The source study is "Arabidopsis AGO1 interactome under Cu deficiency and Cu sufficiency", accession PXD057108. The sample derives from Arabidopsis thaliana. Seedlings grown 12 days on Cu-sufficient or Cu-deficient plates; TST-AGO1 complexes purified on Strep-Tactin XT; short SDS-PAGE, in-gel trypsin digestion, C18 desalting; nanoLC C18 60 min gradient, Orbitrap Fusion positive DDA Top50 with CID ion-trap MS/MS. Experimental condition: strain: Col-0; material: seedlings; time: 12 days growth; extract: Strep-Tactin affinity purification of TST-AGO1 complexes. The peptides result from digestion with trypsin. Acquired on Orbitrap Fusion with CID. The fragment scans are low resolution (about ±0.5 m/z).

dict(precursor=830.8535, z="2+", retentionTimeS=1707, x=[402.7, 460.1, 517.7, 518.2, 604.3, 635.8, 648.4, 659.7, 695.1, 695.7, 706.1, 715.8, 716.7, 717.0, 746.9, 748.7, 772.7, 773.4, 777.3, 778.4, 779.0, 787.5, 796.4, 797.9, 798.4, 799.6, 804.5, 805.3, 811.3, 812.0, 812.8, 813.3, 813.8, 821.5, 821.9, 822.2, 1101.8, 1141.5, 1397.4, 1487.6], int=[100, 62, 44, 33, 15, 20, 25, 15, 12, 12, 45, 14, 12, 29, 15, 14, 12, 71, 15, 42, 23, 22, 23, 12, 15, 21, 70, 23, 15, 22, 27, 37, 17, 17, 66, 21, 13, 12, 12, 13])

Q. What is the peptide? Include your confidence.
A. SYGGFDDDQRGSNSR
Estimated probability: 99%
Alternative assignments: n/a

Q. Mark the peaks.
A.
mz,ion
402.7,y7^2
460.1,y8^2
517.7,y9^2
706.1,y13^2
778.4,y14-H2O^2
787.5,y14^2
804.5,y7
821.9,precursor-H2O^2
1141.5,b10

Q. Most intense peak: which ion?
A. m/z: 402.7 | Ion: y7^2 | Description: the last 7 residues (QRGSNSR), charge 2+